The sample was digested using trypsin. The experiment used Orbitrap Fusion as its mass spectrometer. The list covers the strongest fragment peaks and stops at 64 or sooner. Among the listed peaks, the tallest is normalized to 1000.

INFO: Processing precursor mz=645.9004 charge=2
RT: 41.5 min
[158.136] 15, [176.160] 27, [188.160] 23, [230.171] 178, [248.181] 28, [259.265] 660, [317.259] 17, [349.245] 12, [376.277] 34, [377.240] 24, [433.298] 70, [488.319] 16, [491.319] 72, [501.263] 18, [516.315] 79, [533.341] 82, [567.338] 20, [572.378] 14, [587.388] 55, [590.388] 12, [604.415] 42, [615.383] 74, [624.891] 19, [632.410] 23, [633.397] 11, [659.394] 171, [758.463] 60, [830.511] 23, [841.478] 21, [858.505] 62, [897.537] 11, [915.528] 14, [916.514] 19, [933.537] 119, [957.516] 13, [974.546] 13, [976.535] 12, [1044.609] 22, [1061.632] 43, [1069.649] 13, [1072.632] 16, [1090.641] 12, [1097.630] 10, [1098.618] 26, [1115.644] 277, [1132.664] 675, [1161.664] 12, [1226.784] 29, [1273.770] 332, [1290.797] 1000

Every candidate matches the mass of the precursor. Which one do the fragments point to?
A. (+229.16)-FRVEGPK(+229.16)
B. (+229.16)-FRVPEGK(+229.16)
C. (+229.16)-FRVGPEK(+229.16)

The answer is B.

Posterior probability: 99%
Annotation:
1290.797 precursor
230.171 intact tag
659.394 y4
533.341 b2
516.315 b2-17
615.383 b3-17
433.298 y2
858.505 b5
758.463 y5
604.415 a3
376.277 y1
377.240 b1
632.410 b3
830.511 a5
841.478 b5-17
915.528 b6
349.245 a1
897.537 y6-17